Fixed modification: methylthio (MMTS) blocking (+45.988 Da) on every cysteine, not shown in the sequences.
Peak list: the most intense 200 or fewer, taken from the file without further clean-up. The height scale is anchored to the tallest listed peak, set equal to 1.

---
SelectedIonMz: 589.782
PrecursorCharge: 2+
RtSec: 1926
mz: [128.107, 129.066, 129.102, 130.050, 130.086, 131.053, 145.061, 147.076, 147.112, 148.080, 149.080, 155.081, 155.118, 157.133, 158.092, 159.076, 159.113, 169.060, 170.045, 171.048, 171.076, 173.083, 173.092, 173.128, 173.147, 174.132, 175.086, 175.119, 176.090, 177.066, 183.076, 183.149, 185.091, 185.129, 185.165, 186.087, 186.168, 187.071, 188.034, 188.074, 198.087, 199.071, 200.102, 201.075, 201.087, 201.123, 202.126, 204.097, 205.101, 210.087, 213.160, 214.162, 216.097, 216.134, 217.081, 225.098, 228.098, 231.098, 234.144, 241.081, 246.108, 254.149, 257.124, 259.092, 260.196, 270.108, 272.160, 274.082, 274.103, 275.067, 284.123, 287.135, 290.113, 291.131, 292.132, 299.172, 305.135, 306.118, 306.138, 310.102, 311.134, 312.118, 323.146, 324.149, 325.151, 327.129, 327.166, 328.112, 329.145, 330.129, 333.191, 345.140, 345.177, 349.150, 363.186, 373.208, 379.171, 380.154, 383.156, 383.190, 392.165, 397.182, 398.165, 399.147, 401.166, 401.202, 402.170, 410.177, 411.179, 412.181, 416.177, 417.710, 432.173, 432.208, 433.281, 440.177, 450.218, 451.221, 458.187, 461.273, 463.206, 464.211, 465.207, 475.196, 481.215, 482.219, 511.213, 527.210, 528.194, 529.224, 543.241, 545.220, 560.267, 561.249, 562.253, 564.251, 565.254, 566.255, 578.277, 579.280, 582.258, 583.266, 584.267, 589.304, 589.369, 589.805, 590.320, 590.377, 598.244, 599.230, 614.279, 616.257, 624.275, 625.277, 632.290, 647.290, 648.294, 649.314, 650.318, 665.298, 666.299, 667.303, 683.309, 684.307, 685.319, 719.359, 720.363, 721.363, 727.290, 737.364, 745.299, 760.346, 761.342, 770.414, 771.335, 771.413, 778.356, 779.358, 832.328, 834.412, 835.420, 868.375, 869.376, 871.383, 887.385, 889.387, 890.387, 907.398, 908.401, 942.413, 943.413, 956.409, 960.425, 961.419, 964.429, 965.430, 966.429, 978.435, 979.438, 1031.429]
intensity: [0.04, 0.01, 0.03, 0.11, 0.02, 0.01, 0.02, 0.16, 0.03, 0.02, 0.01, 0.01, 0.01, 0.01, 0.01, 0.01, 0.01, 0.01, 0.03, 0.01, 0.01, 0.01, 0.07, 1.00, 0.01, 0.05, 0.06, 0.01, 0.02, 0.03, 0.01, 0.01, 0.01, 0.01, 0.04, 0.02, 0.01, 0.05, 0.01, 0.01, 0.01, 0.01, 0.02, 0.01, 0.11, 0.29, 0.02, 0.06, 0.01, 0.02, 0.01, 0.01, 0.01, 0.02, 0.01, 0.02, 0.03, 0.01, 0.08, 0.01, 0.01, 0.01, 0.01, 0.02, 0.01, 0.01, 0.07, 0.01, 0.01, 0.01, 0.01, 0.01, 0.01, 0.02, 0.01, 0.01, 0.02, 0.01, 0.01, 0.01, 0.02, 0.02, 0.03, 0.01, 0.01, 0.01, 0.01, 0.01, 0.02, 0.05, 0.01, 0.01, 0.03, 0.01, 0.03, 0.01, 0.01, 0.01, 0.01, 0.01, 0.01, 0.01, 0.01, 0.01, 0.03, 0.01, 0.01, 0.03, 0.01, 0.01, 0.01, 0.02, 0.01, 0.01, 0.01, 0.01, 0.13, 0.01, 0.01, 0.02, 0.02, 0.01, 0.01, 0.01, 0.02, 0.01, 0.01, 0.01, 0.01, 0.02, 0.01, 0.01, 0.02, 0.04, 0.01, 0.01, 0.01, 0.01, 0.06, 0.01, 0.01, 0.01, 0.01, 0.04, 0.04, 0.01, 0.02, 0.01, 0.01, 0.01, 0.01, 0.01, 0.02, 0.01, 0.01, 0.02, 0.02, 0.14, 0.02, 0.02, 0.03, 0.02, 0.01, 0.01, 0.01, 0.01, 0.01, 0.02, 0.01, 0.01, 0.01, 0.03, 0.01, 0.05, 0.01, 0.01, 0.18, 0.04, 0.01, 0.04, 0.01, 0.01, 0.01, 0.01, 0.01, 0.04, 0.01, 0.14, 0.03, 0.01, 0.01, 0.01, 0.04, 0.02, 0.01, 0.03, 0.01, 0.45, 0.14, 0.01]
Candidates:
* SIAEEAQSESK (confidence 0.99)
PTMs: none
Chemical formula: C47H79N13O22
Intensity explained: 65%
Bond coverage: 9 of 10
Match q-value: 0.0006
Residues whose order the peaks leave open: S1-I2
Marked peaks: y1 (147.112), y2 (234.144), y3 (363.186), y4 (450.218), y5 (578.277), y6 (649.314), y7 (778.356), y8 (907.398), y9 (978.435), b2 (201.123), b3 (272.160), b4 (401.202), y1-H2O (129.102), y1-NH3 (130.086), y2-H2O (216.134), y3-H2O (345.177), y4-H2O (432.208), y5-H2O (560.267), y5-NH3 (561.249), y6-NH3 (632.290), y7-H2O (760.346), y8-H2O (889.387), y9-H2O (960.425), b3-H2O (254.149), b4-H2O (383.190), a2 (173.128), a4 (373.208), int. IA-CO (157.133), int. AE-CO (173.092), int. AE-H2O (183.076), int. IA (185.129), int. QS-H2O (198.087), int. SE-H2O (199.071), int. AQ (200.102), int. AE (201.087), int. QS (216.097), int. SE (217.081), int. EE-CO (231.098), int. EE-H2O (241.081), int. EE (259.092), int. AQS (287.135), int. EAQ-H2O (311.134), int. AEE-H2O (312.118), int. QSE-H2O (327.129), int. EAQ (329.145), int. AEE (330.129), int. QSE (345.140), int. AEEA (401.166), int. EAQS (416.177), int. QSES (432.173), int. EEAQ (458.187), a2 13C (174.132), b2 13C (202.126), int. AEEA 13C (402.170), y4 13C (451.221), y5-NH3 13C (562.253), y5 13C (579.280), y6 13C (650.318), y7 13C (779.358), y8-H2O 13C (890.387), y8 13C (908.401), y9 13C (979.438)

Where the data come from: Species sampled: Marchantia polymorpha. enzyme=trypsin. Spectra were acquired by HCD fragmentation; the instrument was Orbitrap Exploris 480.